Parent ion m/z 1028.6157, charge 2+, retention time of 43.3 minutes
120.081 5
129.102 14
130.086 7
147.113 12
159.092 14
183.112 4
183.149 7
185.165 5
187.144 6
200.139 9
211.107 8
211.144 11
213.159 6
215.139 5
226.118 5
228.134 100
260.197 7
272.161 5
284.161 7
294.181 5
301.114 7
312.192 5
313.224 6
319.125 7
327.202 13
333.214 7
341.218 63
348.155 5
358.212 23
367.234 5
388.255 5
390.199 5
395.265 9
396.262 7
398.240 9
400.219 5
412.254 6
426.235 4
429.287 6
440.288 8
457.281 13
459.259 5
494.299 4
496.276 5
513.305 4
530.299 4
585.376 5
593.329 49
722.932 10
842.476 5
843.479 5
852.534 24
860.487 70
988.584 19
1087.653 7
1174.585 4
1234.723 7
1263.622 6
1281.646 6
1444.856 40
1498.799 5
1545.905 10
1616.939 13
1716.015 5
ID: LNLVATPLFVKPGIPYSVK
Probability correct: 0.99
Alternatives: nothing close
Modifications: none
Theoretical neutral mass: 2055.2132 Da
Cleavages seen: 13 of 18
Measured neutral mass: 2055.217 Da
Residues whose order the peaks leave open: L1-N2, P7-L8, P12-I14, S17-V18
Fragment assignments: 147.113: y1, 333.214: y3, 496.276: y4, 593.329: y5, 860.487: y8, 988.584: y9, 1087.653: y10, 1234.723: y11, 1444.856: y13, 722.932: y13^2+, 1545.905: y14, 1616.939: y15, 1716.015: y16, 228.134: b2, 341.218: b3, 440.288: b4, 129.102: y1-H2O, 130.086: y1-NH3, 842.476: y8-H2O, 211.107: b2-NH3, 494.299: b5-NH3, 200.139: a2, 313.224: a3, 183.149: int PL-CO, 185.165: int LV-CO, 211.144: int PL, 213.159: int LV, 272.161: int VAT, 294.181: int TPL-H2O, 312.192: int TPL, 327.202: int NLV, 348.155: int PYS, 358.212: int PLF, 396.262: int KPGI, 398.240: int NLVA, 457.281: int PLFV, 459.259: int TPLF, 585.376: int PLFVK, 120.081: imm F, 843.479: y8-H2O isotope

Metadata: The protease here was trypsin. Instrument of acquisition: Q Exactive.